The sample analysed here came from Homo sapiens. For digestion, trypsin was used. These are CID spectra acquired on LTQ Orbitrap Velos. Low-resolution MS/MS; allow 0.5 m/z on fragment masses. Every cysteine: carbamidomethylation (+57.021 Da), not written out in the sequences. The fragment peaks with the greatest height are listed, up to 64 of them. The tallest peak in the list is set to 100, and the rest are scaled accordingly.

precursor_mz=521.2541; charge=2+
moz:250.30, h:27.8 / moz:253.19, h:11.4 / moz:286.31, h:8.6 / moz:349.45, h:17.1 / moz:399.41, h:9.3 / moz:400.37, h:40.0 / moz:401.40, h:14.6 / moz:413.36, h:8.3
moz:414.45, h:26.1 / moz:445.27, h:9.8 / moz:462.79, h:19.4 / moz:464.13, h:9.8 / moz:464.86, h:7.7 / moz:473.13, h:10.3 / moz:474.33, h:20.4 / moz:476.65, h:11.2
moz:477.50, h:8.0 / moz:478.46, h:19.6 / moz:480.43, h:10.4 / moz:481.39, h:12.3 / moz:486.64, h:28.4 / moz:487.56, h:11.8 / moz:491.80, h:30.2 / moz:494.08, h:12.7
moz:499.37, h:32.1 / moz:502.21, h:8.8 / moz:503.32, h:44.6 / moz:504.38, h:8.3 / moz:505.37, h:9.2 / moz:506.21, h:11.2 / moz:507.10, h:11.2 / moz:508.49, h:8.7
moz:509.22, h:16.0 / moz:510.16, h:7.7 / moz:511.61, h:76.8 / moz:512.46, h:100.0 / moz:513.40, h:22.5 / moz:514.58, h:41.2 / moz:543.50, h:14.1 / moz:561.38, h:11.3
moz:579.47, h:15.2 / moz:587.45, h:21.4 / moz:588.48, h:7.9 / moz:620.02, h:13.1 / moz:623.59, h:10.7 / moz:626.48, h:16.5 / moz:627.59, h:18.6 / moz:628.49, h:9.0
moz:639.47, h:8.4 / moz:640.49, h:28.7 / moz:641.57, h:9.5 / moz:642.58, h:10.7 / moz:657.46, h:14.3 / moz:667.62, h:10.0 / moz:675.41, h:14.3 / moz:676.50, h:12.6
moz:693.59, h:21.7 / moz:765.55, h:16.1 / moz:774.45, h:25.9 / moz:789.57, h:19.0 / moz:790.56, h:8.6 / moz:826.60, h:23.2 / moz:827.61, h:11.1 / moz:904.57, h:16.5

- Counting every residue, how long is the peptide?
  The peptide has 8 residues.

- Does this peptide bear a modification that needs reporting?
  Yes. The peptide carries the following: oxidation on M2 and a heavy SILAC label on K8.

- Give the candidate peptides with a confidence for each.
  EM(ox)WTEVPK(+6)
Confidence: 0.95
Runners-up: none close

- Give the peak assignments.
  y2 (250.30); y3 (349.45); y4 (478.46); y5 (579.47); y6 (765.55); b3-18 (445.27); b5-18 (675.41); b6-18 (774.45); p-18^2+ (512.46)

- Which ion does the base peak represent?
  m/z 512.46 is identified as p-18^2+, representing the whole peptide after loss of water.

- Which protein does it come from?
  Small nuclear ribonucleoprotein Sm D2 (SNRPD2, P62316), residues 72 to 79.

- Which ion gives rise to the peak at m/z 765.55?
  The ion at m/z 765.55 is y6, corresponding to the last 6 residues (WTEVPK), charge 1+.